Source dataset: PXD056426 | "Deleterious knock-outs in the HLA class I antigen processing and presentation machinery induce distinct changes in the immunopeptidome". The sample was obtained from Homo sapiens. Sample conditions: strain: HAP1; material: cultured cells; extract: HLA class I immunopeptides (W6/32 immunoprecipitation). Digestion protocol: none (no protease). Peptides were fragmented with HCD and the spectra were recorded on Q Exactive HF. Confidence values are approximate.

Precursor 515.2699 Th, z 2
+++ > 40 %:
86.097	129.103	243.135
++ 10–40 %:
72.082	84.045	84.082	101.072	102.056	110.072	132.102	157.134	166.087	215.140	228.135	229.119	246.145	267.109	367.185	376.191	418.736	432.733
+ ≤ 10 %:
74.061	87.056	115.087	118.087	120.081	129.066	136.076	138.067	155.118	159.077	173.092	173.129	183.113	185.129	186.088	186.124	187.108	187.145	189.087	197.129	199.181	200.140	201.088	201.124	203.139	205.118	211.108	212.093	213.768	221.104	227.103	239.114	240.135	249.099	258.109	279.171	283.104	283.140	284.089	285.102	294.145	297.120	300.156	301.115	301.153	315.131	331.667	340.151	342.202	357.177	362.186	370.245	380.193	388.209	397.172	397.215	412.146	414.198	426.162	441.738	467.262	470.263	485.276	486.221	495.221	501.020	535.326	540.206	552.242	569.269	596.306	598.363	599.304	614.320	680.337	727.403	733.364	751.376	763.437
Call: HEIDGKALF 90%
Share of listed intensity explained: 41%
Bonds covered: 7 of 8
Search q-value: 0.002
From protein: Sex comb on midleg-like protein 2 (SCML2, Q9UQR0)
Protein positions: 658-666
Species: Homo sapiens
Observed mass: 1028.525 Da
Residues whose order the peaks leave open: H1-E2
Marked peaks:
84.045,immonium E-H2O
84.082,immonium K-NH3
86.097,immonium L/I
102.056,immonium E
110.072,immonium H
120.081,immonium F
166.087,y1
239.114,a2
249.099,b2-H2O
267.109,b2
279.171,y2
301.153,int(DGK)
331.667,b6-H2O++
362.186,b3-H2O
367.185,b7-H2O++
370.245,int(GKAL)
376.191,b7++
380.193,b3
432.733,b8++
495.221,b4
535.326,y5
552.242,b5
680.337,b6
733.364,b7-H2O
751.376,b7
763.437,y7